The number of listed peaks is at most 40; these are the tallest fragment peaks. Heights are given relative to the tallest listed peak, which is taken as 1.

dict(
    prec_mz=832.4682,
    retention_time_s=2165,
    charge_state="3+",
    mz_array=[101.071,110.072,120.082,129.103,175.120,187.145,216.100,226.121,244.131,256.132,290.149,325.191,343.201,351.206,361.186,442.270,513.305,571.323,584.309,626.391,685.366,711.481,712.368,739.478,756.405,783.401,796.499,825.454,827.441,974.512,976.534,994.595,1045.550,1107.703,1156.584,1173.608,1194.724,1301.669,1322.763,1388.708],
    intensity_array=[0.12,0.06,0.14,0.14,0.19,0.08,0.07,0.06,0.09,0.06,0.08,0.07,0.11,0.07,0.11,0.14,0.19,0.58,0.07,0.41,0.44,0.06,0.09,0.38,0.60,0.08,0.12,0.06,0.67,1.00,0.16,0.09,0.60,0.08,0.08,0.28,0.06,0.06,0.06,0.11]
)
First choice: DKVVAIIGPTLSQQAFAANPIADR (confidence 99%)
PTMs: none | Formula: C111H183N31O34 | Calculated monoisotopic mass: 2494.3544 Da | Bond coverage: 20 of 23 | Source protein: Branched-chain amino acid ABC transporter substrate-binding protein (C3Y92_17535, A0A4P6HNW2) | Location: 93-116 | Order taken from the database: D1-K2, P9-T10, P20-I21
Assigned peaks:
| m/z | ion |
|---|---|
| 101.071 | imm. Q |
| 120.082 | imm. F |
| 175.120 | y1+ |
| 216.100 | internal SQ |
| 226.121 | b2-H2O+ |
| 244.131 | b2+ |
| 256.132 | internal GPT |
| 290.149 | y2+ |
| 325.191 | b3-H2O+ |
| 343.201 | b3+ |
| 361.186 | y3+ |
| 442.270 | b4+ |
| 513.305 | b5+ |
| 571.323 | y5+ |
| 626.391 | b6+ |
| 685.366 | y6+ |
| 711.481 | a7+ |
| 739.478 | b7+ |
| 756.405 | y7+ |
| 796.499 | b8+ |
| 827.441 | y8+ |
| 974.512 | y9+ |
| 994.595 | b10+ |
| 1045.550 | y10+ |
| 1156.584 | y11-NH3+ |
| 1173.608 | y11+ |
| 1194.724 | b12+ |
| 1301.669 | y12+ |
| 1322.763 | b13+ |
| 1388.708 | y13+ |

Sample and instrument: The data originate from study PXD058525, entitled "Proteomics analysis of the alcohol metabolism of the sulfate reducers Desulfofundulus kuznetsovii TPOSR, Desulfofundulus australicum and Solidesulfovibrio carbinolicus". Mid-exponential cells pelleted, sonicated, reduced (DTT), urea-denatured, acrylamide-alkylated, protein aggregation capture on magnetic beads, on-bead trypsin digestion, C8 cleanup; label-free nLC-MS/MS on Orbitrap Exploris 480. The protease here was trypsin. Spectra from Orbitrap Exploris 480, fragmentation method HCD.